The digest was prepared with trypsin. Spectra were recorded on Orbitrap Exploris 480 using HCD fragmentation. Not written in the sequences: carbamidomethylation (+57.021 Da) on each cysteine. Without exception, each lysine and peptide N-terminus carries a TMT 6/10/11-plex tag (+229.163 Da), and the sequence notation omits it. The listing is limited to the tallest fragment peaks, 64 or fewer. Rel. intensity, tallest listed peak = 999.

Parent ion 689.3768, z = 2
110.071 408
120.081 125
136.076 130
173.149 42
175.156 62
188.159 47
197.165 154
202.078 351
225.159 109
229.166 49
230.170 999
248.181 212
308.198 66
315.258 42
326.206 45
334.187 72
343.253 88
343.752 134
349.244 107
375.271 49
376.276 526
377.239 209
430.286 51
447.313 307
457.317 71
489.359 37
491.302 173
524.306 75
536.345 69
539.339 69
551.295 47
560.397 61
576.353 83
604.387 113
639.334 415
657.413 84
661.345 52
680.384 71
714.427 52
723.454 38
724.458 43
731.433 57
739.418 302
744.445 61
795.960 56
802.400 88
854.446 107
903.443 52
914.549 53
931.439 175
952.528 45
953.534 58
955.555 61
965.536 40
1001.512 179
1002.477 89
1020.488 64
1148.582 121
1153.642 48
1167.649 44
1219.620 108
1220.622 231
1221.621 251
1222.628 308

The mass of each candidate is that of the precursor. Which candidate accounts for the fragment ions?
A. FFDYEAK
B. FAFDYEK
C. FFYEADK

Option A: FFDYEAK. b and y ions matched in the spectrum: 12 for A, 4 for B and 7 for C.

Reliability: 99%
Peak identities: [(120.081, "immonium F"), (136.076, "immonium Y"), (230.170, "cleaved tag"), (349.244, "a1"), (376.276, "y1"), (377.239, "b1"), (430.286, "y2-NH3"), (447.313, "y2"), (524.306, "b2"), (576.353, "y3"), (639.334, "b3"), (739.418, "y4"), (802.400, "b4"), (854.446, "y5"), (903.443, "a5"), (931.439, "b5"), (1001.512, "y6"), (1002.477, "b6")]